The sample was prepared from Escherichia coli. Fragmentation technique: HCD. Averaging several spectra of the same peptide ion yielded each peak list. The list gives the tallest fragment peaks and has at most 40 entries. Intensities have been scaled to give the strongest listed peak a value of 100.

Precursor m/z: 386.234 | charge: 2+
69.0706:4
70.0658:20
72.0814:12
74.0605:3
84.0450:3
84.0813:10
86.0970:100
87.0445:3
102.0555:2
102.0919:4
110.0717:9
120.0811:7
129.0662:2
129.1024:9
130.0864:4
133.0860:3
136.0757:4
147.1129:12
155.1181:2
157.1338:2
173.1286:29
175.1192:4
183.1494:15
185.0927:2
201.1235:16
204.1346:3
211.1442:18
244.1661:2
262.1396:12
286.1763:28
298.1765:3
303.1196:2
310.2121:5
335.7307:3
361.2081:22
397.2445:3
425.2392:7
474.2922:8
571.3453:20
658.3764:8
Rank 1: ISPIVDK
Certainty: high
Mods: none | Matched intensity: 86% | Cleavages seen: 6 of 6 | Protein's organism: Escherichia coli | Order not shown by the fragments: none
Identified fragments: 70.0658 = imm P, 72.0814 = imm V, 84.0813 = imm K-NH3, 86.0970 = imm L/I, 129.1024 = y1-H2O, 130.0864 = y1-NH3, 147.1129 = y1, 173.1286 = a2, 183.1494 = internal PI-CO, 185.0927 = internal SP, 201.1235 = b2, 211.1442 = internal PI, 262.1396 = y2, 286.1763 = y5^2, 298.1765 = b3, 310.2121 = internal PIV, 361.2081 = y3, 397.2445 = internal SPIV, 425.2392 = internal PIVD, 474.2922 = y4, 571.3453 = y5, 658.3764 = y6